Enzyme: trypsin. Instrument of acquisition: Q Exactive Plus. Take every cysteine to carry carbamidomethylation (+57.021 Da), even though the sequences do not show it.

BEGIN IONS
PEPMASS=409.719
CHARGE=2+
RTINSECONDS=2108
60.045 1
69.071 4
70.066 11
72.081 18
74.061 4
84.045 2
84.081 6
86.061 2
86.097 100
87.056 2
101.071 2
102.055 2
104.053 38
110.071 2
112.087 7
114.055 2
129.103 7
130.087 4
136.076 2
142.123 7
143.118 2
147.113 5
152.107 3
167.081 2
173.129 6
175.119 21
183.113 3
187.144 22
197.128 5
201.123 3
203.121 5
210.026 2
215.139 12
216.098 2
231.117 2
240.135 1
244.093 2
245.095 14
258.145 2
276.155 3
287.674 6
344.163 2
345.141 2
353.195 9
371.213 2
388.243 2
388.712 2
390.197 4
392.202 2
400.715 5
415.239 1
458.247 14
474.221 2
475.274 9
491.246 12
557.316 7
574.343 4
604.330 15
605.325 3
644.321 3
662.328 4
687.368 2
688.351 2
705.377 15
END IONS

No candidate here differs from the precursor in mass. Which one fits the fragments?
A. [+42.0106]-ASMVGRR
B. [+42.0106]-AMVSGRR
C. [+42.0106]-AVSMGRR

Best fit: B
b and y ion matches: 6 for A, 11 for B and 6 for C.

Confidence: near certain, 99%
Fragment matches: S immonium (60.045), V immonium (72.081), a1 (86.061), M immonium (104.053), R-NH3 immonium (112.087), b1 (114.055), y1 (175.119), b2 (245.095), y5²⁺ (287.674), b3 (344.163), y6²⁺ (353.195), y3-NH3 (371.213), y3 (388.243), p-H2O²⁺ (400.715), y4-NH3 (458.247), y4 (475.274), y5-NH3 (557.316), y5 (574.343), b6 (644.321), y6-H2O (687.368), y6-NH3 (688.351), y6 (705.377)